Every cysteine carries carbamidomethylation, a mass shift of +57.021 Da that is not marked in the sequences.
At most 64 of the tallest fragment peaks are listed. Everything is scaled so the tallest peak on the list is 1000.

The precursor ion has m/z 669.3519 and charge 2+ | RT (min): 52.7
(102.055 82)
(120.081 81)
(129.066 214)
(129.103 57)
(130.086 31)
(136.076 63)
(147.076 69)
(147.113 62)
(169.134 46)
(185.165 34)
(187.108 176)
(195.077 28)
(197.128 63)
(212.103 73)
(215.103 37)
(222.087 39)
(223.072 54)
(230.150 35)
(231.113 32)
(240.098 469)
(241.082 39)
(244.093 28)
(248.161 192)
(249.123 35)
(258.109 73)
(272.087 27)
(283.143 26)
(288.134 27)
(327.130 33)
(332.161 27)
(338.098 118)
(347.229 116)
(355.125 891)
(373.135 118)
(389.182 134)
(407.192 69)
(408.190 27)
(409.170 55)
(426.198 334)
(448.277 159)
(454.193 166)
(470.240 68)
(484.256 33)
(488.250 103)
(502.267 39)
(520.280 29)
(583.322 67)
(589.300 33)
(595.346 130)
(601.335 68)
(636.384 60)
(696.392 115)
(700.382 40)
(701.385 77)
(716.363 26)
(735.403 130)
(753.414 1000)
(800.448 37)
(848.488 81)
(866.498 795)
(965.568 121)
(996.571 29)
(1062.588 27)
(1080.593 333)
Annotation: 147.113 -> y(1) +K, 248.161 -> y(2) +T, 347.229 -> y(3) +V, 448.277 -> y(4) +T, 595.346 -> y(5) +F, 696.392 -> y(6) +T, 753.414 -> y(7) +G, 866.498 -> y(8) +L, 965.568 -> y(9) +V, 1080.593 -> y(10) +D, 258.109 -> b(2) +EQ, 373.135 -> b(3) +D, 129.103 -> y(1)-H2O, 130.086 -> y(1)-NH3, 230.150 -> y(2)-H2O, 735.403 -> y(7)-H2O, 848.488 -> y(8)-H2O, 1062.588 -> y(10)-H2O, 240.098 -> b(2)-H2O, 241.082 -> b(2)-NH3, 355.125 -> b(3)-H2O, 454.193 -> b(4)-H2O, 102.055 -> a(1), 187.108 -> internal DV-CO, 215.103 -> internal DV, 231.113 -> internal TF-H2O, 244.093 -> internal QD, 249.123 -> internal TF, 407.192 -> internal GTFT, 120.081 -> Imm-F
Assignment: EQDVLGTFTVTK
Confidence in the match: 99%
Also possible: -
PTMs: none
Molecular formula: C59H96N14O21
Monoisotopic mass: 1336.6874 Da
Error: +1.3 ppm
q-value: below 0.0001
Measured neutral mass: 1336.689 Da
Residues whose order the peaks leave open: E1-Q2

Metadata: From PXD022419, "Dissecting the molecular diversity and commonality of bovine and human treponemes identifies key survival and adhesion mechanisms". Sample details: organism: Treponema phagedenis; material: cell pellet. Digest: trypsin. MS used: Q Exactive.